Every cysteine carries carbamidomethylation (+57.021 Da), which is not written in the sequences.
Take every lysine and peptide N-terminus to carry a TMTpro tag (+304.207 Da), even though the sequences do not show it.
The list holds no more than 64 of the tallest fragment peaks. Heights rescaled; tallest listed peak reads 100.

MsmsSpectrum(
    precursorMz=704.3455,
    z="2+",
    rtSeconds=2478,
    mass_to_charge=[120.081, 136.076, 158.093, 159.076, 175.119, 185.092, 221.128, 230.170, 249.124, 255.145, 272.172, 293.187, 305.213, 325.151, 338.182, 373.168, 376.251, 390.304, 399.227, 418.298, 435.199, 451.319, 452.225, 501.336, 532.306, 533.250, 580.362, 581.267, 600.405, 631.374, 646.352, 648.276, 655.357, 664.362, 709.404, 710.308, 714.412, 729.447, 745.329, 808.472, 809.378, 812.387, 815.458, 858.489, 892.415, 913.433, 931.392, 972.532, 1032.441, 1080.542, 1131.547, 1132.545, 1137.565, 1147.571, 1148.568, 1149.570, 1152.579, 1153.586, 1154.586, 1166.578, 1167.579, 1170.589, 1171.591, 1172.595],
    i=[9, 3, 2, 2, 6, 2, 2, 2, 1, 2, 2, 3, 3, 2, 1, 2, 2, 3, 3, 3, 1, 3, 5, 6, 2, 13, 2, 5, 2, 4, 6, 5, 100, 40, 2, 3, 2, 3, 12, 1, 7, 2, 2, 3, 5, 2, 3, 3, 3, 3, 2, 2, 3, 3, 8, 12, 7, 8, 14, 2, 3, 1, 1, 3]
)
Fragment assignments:
m/z 175.119: y1 +R
m/z 338.182: y2 +Y
m/z 452.225: y3 +N
m/z 581.267: y4 +E
m/z 710.308: y5 +E
m/z 809.378: y6 +V
m/z 418.298: b1 +L
m/z 158.093: y1-NH3
m/z 435.199: y3-NH3
m/z 892.415: y7-H3PO4
m/z 501.336: b2-H3PO4
m/z 600.405: b3-H3PO4
m/z 729.447: b4-H3PO4
m/z 858.489: b5-H3PO4
m/z 972.532: b6-H3PO4
m/z 390.304: a1
m/z 655.357: prec-H3PO4^2+
m/z 136.076: immonium Y
m/z 305.213: cleaved tag
Peptide call: LT[Phospho]VEENYR
Certainty: 0.99
Calculated monoisotopic mass: 1406.6768 Da | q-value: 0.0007 | Order taken from the database: none

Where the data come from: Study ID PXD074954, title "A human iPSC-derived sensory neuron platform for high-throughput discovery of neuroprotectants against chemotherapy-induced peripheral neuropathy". Organism(s): Homo sapiens. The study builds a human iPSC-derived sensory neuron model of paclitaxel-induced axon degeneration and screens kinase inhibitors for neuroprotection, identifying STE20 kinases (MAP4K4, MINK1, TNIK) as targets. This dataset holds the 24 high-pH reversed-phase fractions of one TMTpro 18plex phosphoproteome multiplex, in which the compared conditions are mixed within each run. Experimental condition: run type: fraction series; extract: Fe-NTA phosphopeptide enrichment; fraction: 19. Digestion enzyme: trypsin. Instrument = Orbitrap Ascend; fragmentation = HCD.